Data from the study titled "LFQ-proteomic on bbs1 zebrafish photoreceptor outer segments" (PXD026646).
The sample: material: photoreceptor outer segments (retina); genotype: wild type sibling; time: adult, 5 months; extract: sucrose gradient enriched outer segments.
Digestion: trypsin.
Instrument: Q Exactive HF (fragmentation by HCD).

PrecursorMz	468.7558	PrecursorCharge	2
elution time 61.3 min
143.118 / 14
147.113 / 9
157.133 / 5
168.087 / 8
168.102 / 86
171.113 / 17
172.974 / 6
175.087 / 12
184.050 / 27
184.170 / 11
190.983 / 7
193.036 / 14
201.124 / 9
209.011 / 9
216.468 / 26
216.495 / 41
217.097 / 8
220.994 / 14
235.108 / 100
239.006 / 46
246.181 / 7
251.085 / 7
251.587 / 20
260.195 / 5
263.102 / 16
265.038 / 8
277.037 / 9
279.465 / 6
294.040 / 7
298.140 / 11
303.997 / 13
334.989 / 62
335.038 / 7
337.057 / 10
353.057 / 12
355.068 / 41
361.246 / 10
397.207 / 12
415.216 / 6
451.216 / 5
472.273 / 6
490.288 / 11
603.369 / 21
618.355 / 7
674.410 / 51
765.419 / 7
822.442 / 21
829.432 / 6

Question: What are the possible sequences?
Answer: DFAIETIK [very strong]

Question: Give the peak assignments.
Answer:
| m/z | ion |
|---|---|
| 147.113 | y1 |
| 235.108 | a2 |
| 260.195 | y2 |
| 263.102 | b2 |
| 361.246 | y3 |
| 415.216 | internal-AIET |
| 472.273 | y4-H2O |
| 490.288 | y4 |
| 603.369 | y5 |
| 674.410 | y6 |